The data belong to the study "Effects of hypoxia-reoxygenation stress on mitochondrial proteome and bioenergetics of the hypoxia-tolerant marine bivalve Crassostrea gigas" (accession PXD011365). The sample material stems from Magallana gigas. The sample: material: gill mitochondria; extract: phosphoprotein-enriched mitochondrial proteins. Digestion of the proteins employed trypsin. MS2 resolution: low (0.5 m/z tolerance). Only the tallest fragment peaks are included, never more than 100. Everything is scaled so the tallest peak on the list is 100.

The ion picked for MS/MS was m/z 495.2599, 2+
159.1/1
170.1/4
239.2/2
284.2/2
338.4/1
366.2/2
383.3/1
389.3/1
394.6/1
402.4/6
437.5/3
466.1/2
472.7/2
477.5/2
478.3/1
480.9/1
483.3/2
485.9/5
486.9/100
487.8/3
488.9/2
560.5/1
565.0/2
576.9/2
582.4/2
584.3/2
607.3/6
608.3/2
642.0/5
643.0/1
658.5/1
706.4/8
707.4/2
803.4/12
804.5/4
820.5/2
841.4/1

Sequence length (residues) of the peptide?
Number of residues: 8.

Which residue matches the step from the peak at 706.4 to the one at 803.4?
A difference of 97.0 is observed; it matches proline (P), residue mass 97.1.

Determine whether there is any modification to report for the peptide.
None.

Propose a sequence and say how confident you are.
WPVSMLEK
Est. probability: 98%
Not ruled out: none

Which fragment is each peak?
{"y(7)": 803.4, "y(6)": 706.4, "y(5)": 607.3, "y(7) 2+": 402.4, "y(7) isotope": 804.5, "b(5)-NH3": 584.3, "y(6) isotope": 707.4, "y(5) isotope": 608.3}